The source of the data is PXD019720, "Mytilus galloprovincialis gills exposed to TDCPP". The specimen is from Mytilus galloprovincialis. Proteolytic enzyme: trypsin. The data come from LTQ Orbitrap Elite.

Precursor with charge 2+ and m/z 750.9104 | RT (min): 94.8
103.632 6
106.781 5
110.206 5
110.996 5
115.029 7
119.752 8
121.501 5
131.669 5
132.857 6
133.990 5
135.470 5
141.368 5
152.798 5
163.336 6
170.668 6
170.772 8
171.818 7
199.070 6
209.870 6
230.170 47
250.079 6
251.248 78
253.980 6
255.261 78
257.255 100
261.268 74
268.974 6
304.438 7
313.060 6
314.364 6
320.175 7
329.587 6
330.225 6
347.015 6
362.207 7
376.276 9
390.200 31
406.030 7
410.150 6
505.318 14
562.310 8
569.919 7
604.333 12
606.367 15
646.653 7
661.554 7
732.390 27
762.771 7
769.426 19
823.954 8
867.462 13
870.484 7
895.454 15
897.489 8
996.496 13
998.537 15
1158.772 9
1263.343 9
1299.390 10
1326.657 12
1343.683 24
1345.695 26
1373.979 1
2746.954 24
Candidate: (tmt)-C(cam)LTQYTEK(tmt) - firm
Calculated monoisotopic mass: 1499.8060 Da; Precursor error: +0.2 ppm; Bonds covered: 7 of 7; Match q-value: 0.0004; Protein's organism: Mytilus galloprovincialis; Precursor neutral mass: 1499.806 Da; Stretches of unproven order: none
What each peak is: y1 376.276 | y2 505.318 | y3 606.367 | y4 769.426 | y5 897.489 | y6 998.537 | b1 390.200 | b3 604.333 | b4 732.390 | b5 895.454 | b6 996.496 | a1 362.207 | a5 867.462 | whole tag 230.170